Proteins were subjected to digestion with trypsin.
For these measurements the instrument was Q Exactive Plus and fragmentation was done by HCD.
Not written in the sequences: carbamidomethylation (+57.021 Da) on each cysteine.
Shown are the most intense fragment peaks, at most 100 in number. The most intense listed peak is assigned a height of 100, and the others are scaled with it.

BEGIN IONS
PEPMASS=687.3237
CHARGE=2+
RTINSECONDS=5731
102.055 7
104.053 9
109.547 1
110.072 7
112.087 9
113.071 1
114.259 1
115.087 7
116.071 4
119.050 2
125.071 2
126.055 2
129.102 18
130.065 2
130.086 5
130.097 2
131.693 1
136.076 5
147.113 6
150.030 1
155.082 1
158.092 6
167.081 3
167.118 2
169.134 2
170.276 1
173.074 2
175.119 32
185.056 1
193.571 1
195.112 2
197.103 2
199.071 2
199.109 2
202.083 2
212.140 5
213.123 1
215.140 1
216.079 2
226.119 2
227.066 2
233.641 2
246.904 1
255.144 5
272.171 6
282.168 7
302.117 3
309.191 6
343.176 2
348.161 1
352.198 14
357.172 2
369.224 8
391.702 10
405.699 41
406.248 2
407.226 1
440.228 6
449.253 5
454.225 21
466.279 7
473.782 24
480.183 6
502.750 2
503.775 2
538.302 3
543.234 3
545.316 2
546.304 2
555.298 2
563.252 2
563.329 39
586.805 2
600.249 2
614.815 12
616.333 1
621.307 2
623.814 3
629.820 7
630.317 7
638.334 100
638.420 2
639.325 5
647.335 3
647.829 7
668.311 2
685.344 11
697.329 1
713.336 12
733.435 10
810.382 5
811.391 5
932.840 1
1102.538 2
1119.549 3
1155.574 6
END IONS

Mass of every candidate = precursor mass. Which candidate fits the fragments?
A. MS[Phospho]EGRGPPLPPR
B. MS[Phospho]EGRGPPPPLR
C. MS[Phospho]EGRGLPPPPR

Answer: C
Tally of matched b and y ions: 6 for A, 4 for B and 8 for C.

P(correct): 0.99
Fragment ions:
* 102.055 = imm E
* 104.053 = imm M
* 112.087 = imm R-17
* 158.092 = y1-17
* 167.118 = internal PP-28
* 175.119 = y1
* 195.112 = internal PP
* 255.144 = y2-17
* 272.171 = y2
* 352.198 = y3-17
* 357.172 = b7-98^2
* 369.224 = y3
* 405.699 = b8-98^2
* 449.253 = y4-17
* 454.225 = b9-98^2
* 466.279 = y4
* 473.782 = y9^2
* 502.750 = b10-98^2
* 538.302 = y10^2
* 543.234 = b5-98
* 546.304 = y5-17
* 563.329 = y5
* 600.249 = b6-98
* 638.334 = prec-98^2
* 713.336 = b7-98
* 733.435 = y7